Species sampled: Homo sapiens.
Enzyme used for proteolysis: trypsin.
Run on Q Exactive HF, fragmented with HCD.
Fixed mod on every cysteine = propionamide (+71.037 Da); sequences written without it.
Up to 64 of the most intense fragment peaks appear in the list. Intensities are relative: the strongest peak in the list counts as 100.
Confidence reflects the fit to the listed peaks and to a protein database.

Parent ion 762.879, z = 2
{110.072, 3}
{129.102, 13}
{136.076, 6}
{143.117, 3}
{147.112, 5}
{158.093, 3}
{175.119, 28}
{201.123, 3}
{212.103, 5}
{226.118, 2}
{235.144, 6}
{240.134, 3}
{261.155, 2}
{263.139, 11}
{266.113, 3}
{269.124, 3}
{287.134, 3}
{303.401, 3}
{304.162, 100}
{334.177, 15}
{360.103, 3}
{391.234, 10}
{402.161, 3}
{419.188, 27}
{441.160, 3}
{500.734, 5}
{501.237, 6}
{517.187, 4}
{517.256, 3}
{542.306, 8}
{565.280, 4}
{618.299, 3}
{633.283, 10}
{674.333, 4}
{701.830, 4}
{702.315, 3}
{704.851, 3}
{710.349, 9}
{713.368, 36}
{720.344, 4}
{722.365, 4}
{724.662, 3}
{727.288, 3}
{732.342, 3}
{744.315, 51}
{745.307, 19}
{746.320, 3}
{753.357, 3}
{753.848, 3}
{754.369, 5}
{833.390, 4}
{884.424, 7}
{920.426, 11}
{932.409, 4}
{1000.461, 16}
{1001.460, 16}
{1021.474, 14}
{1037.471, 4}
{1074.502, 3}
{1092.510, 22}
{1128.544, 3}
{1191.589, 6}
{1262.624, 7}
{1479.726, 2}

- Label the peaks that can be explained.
  136.08 Y immonium
158.09 y1-NH3
175.12 y1
235.14 a2
263.14 b2
334.18 b3
517.26 y4
618.30 y5
732.34 y6
754.37 p-NH3²⁺
833.39 y7
920.43 y8
1021.47 y9
1074.50 y10-H2O
1092.51 y10
1191.59 y11
1262.62 y12

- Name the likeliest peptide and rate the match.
  VYAVATSTNTPCAR
Confidence in the match: confident, 99%

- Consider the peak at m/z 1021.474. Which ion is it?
  That peak, m/z 1021.474, is y9: the last 9 residues (TSTNTPCAR), charge 1+.

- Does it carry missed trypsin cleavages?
  None.

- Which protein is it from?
  Cleavage and polyadenylation specificity factor subunit 1 (CPSF1, Q10570), residues 1033 to 1046.